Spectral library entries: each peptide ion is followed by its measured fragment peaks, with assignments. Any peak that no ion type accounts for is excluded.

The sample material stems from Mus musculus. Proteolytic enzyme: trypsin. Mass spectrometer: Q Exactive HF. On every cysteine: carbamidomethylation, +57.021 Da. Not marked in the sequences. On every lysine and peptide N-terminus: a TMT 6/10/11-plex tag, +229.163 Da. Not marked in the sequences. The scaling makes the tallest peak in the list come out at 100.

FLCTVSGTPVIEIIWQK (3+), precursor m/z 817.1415
```
101.072,6 = imm(Q)
120.081,14 = imm(F)
159.092,14 = imm(W)
169.134,39 = int PV-CO
197.129,45 = int PV
215.139,12 = int IE-CO
230.171,78 = cleaved tag
243.135,22 = int IE
310.213,13 = int PVI
349.244,7 = a1
376.276,100 = y1
377.241,16 = b1
439.255,18 = int PVIE
487.308,22 = y2-NH3
490.323,17 = b2
504.336,66 = y2
650.353,22 = b3
690.416,74 = y3
723.408,7 = a4
733.395,12 = b4-H2O
751.404,38 = b4
803.500,28 = y4
822.477,9 = a5
832.460,7 = b5-H2O
850.472,45 = b5
916.582,9 = y5
937.505,16 = b6
976.513,6 = b7-H2O
994.525,22 = b7
1067.585,12 = a8
1077.564,24 = b8-H2O
1095.574,44 = b8
1291.705,11 = b10
```
Est. probability: 99%

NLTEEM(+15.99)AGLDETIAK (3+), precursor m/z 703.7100
```
102.056,11 = imm(E)
230.171,100 = cleaved tag
316.219,5 = a1
344.214,15 = b1
376.276,55 = y1
429.303,5 = a2
447.314,53 = y2
457.298,13 = b2
540.335,6 = b3-H2O
558.346,17 = b3
560.398,14 = y3
659.390,6 = a4
661.447,11 = y4
687.390,29 = b4
788.441,7 = a5
790.490,4 = y5
816.432,23 = b5
899.471,5 = b6-CH4SO
905.515,6 = y6
963.464,4 = b6
1027.532,6 = b8-CH4SO
1091.525,5 = b8
```
Est. probability: 99%

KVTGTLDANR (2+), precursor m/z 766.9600
```
112.088,10 = imm(R-NH3)
158.093,9 = y1-NH3
175.119,44 = y1
230.171,100 = cleaved tag
272.136,9 = y2-NH3
360.199,95 = y3
473.312,7 = b5++
559.433,11 = a1
587.367,30 = b7++
587.430,31 = b1
658.503,7 = a2
686.495,9 = b2
758.452,11 = precursor-NH3++
847.430,7 = y8
946.497,9 = y9
1058.698,6 = b6
1173.727,27 = b7
```
Est. probability: 90%

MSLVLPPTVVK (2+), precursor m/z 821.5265
```
183.150,7 = int LP-CO
195.114,3 = int PP
199.108,3 = int PT
201.124,4 = int SL
211.145,5 = int LP
230.171,100 = cleaved tag
278.150,3 = int PPT-H2O
296.161,5 = int PPT
298.176,3 = int PTV
300.192,3 = int SLV
333.216,9 = a1
361.211,18 = b1
376.276,48 = y1
395.230,13 = int PPTV
420.248,7 = a2
430.233,4 = b2-H2O
435.287,4 = y6++
448.243,43 = b2
475.345,23 = y2
494.298,9 = int PPTVV
533.333,20 = a3
543.316,8 = b3-H2O
561.328,73 = b3
574.414,11 = y3
632.402,12 = a4
660.397,80 = b4
675.462,6 = y4
745.485,4 = a5
772.516,20 = y5
773.478,26 = b5
869.568,60 = y6
982.652,7 = y7
```
Est. probability: 99%

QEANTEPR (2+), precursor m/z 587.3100
```
101.072,3 = imm(Q)
102.056,8 = imm(E)
112.087,17 = imm(R-NH3)
157.109,5 = y1-H2O
158.093,19 = y1-NH3
175.119,67 = y1
230.170,76 = cleaved tag
254.162,5 = y2-H2O
255.146,39 = y2-NH3
272.172,100 = y2
330.234,11 = a1
358.229,18 = b1
459.278,5 = a2
487.272,21 = b2
558.309,18 = b3
644.359,5 = a4
672.353,27 = b4
687.339,10 = y6
745.403,10 = a5
755.388,6 = b5-H2O
773.401,20 = b5
816.383,7 = y7
874.448,10 = a6
885.422,3 = b6-NH3
902.443,13 = b6
```
Est. probability: 99%

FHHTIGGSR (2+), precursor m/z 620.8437
```
110.072,36 = imm(H)
112.087,10 = imm(R-NH3)
158.093,13 = y1-NH3
175.119,90 = y1
230.171,100 = cleaved tag
349.246,13 = a1
377.238,14 = b1
486.303,7 = a2
489.279,8 = y5
514.298,12 = b2
590.327,11 = y6
727.385,11 = y7
```
Est. probability: 99%